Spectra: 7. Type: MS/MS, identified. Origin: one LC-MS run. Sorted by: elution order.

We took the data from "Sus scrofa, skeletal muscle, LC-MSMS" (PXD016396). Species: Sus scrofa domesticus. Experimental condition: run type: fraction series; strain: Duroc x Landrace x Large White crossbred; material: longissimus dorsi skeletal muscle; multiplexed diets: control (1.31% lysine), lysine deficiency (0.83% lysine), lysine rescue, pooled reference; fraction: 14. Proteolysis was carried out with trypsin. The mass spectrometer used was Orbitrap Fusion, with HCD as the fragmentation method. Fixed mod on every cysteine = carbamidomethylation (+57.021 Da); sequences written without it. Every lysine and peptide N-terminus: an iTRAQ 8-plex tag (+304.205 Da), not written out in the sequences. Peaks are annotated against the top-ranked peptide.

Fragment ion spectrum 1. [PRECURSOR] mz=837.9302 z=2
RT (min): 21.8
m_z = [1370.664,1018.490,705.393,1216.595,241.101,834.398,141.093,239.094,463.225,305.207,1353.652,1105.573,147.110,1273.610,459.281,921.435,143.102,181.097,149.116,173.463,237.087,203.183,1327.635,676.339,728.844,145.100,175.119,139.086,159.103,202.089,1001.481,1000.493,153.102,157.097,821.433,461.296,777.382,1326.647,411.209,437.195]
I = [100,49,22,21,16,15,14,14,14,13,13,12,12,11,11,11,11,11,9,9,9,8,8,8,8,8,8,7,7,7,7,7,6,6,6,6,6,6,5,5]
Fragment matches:
* 175.119 = y1
* 459.281 = b2
* 463.225 = y5
* 676.339 = y7
* 777.382 = y8
* 834.398 = y9
* 921.435 = y10
* 1018.490 = y11
* 1216.595 = y13
* 1273.610 = y14
Match: PGPTPSGTNVGSSGR
Probability: 0.99
Modified residues: only the fixed ones
Molecular formula: C62[13C]7H115N22[15N]O25
Share of listed intensity explained: 29%
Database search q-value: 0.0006
From protein: SEC61 translocon subunit beta (SEC61B, A0A8D1C282)

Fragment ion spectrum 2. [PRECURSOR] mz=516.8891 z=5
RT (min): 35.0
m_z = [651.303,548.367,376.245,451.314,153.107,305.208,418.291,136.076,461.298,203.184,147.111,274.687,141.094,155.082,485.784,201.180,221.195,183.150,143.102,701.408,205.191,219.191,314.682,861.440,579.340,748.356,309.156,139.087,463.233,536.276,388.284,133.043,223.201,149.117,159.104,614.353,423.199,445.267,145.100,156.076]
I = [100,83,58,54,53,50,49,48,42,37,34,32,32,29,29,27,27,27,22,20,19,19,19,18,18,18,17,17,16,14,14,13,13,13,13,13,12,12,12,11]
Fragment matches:
* 133.043 = imm C(cam)
* 136.076 = imm Y
* 274.687 = y2^2+
* 309.156 = internal PPN
* 376.245 = b1
* 451.314 = y1
* 485.784 = y6^2+
* 536.276 = b2
* 548.367 = y2
* 651.303 = b3
* 748.356 = b4
* 861.440 = b5
Match: ACDPIYKPGPPNNPK
Probability: 0.99
Modified residues: only the fixed ones
Molecular formula: C95[13C]21H186N29[15N]3O31S
Share of listed intensity explained: 42%
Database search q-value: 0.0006

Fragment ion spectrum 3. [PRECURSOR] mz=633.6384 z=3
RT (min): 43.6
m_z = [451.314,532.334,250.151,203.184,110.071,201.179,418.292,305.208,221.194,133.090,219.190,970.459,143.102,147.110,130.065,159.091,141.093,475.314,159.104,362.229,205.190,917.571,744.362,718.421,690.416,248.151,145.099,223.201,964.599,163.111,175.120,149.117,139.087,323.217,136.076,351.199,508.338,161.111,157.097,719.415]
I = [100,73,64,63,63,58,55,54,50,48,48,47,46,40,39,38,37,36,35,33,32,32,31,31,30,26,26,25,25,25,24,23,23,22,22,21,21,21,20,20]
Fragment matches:
* 159.091 = imm W
* 175.120 = y1
* 305.208 = cleaved tag
* 362.229 = b1
* 475.314 = b2
* 532.334 = b3
* 690.416 = a4
* 718.421 = b4
* 744.362 = y7-CH4SO
Match: GIGWM(+15.99)PEGSVEM(+15.99)NR
Probability: 0.90
Modified residues: oxidation on M5 and oxidation on M12
Molecular formula: C73[13C]7H127N22[15N]O26S2
Share of listed intensity explained: 23%
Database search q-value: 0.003

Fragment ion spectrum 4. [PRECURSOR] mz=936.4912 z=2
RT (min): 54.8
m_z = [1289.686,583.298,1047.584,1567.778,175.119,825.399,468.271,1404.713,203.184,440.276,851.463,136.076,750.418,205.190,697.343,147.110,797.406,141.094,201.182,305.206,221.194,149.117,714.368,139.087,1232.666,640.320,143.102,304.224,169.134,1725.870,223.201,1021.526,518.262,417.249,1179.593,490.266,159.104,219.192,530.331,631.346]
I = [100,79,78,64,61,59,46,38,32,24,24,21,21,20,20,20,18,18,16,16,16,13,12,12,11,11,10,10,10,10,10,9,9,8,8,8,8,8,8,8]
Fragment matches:
* 136.076 = imm Y
* 175.119 = y1
* 417.249 = y3
* 440.276 = a1
* 468.271 = b1
* 518.262 = internal PVTGY
* 530.331 = y4
* 583.298 = b2
* 631.346 = internal PVTGYL
* 640.320 = b3
* 697.343 = b4
* 750.418 = y6
* 797.406 = a5
* 825.399 = b5
* 851.463 = y7
* 1021.526 = b7
* 1047.584 = y9
* 1179.593 = b9
* 1232.666 = y11
* 1289.686 = y12
* 1404.713 = y13
Match: YDGGQPVTGYLLER
Probability: 0.99
Modified residues: only the fixed ones
Molecular formula: C77[13C]7H130N21[15N]O26
Share of listed intensity explained: 68%
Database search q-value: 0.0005

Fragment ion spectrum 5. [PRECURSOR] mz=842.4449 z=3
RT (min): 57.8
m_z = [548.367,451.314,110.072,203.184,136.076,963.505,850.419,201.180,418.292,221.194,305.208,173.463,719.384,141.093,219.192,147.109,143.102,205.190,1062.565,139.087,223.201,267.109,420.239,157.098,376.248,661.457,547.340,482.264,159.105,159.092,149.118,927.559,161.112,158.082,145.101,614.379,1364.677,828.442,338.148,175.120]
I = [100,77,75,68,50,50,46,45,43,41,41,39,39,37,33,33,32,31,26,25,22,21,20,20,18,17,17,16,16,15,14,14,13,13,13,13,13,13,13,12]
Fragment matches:
* 110.072 = imm H
* 136.076 = imm Y
* 267.109 = internal HE
* 418.292 = b1
* 451.314 = y1
* 547.340 = b2
* 548.367 = y2
* 661.457 = y3
* 719.384 = b4
* 850.419 = b5
* 927.559 = y5
* 963.505 = b6
* 1062.565 = b7
* 1364.677 = b10
Match: IEGDMIVCAAYAHELPK
Probability: 0.99
Modified residues: only the fixed ones
Molecular formula: C98[13C]14H181N27[15N]2O32S2
Share of listed intensity explained: 47%
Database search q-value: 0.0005

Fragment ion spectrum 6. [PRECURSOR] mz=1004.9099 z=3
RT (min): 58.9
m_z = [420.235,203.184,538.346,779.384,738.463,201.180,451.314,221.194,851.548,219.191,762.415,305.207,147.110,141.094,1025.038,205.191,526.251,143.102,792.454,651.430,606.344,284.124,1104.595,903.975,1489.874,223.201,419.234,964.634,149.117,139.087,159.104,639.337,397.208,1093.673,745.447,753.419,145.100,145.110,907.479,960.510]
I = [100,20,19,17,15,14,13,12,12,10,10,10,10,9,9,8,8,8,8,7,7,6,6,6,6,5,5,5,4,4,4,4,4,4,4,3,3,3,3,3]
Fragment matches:
* 284.124 = internal PGE
* 397.208 = internal PGEL
* 420.235 = b1
* 451.314 = y1
* 526.251 = internal PGELE
* 538.346 = y2
* 606.344 = b5^2+
* 651.430 = y3
* 738.463 = y4
* 745.447 = y11^2+
* 753.419 = b8-H2O^2+
* 762.415 = b8^2+
* 779.384 = b4
* 792.454 = internal PFDK
* 851.548 = y5
* 903.975 = b11^2+
* 960.510 = b12^2+
* 964.634 = y6
* 1025.038 = b13^2+
* 1093.673 = y7
* 1489.874 = y11
Match: DPFDKPSQPGELEILSISK
Probability: 0.90
Modified residues: only the fixed ones
Molecular formula: C115[13C]21H222N31[15N]3O41
Share of listed intensity explained: 65%
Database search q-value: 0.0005

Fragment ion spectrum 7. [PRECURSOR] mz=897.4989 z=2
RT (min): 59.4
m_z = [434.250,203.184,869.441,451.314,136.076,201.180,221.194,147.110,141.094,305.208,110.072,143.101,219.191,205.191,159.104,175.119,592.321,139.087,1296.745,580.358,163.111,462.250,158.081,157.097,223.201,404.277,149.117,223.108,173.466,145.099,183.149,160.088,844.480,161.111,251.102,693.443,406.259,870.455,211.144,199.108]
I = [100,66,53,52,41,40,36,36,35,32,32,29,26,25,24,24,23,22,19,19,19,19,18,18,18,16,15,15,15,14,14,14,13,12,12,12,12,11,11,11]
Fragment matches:
* 136.076 = imm Y
* 406.259 = a1
* 434.250 = b1
* 451.314 = y1
* 580.358 = y2
* 693.443 = y3
* 1296.745 = y8-CH4SO
Match: EPLM(+15.99)YFIEK
Probability: 0.99
Modified residues: oxidation on M4
Molecular formula: C70[13C]14H132N16[15N]2O22S
Share of listed intensity explained: 25%
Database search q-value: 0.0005